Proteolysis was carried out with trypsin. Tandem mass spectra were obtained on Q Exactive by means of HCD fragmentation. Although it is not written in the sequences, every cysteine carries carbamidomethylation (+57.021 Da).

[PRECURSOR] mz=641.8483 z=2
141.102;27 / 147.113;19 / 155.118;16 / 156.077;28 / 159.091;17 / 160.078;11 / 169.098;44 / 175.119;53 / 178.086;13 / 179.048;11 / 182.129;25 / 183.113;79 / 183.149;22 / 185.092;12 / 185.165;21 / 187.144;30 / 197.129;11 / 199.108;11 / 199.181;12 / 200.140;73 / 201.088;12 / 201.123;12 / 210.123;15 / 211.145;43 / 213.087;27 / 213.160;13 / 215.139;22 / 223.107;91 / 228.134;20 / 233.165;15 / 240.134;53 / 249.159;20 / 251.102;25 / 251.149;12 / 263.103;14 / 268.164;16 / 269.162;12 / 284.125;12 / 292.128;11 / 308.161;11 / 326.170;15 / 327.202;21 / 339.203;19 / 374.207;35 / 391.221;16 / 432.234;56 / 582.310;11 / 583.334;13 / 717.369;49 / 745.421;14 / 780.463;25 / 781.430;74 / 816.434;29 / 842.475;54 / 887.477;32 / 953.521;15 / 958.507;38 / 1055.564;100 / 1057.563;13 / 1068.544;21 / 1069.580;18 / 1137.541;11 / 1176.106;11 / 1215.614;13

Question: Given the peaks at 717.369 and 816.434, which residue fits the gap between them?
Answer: The residue matching the gap of 99.065 is valine (V), residue mass 99.068.

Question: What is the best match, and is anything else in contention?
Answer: QVPAAVGLDWAR (very high)

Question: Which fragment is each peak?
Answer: imm(W) (159.091); y_1+ (175.119); a_2+ (200.140); b_2-H2O+ (210.123); b_2+ (228.134); internal-PAA (240.134); internal-VPA (268.164); b_3-NH3+ (308.161); internal-VPAA (339.203); y_3+ (432.234); y_6+ (717.369); y_7+ (816.434); y_8+ (887.477); y_9+ (958.507); y_10+ (1055.564)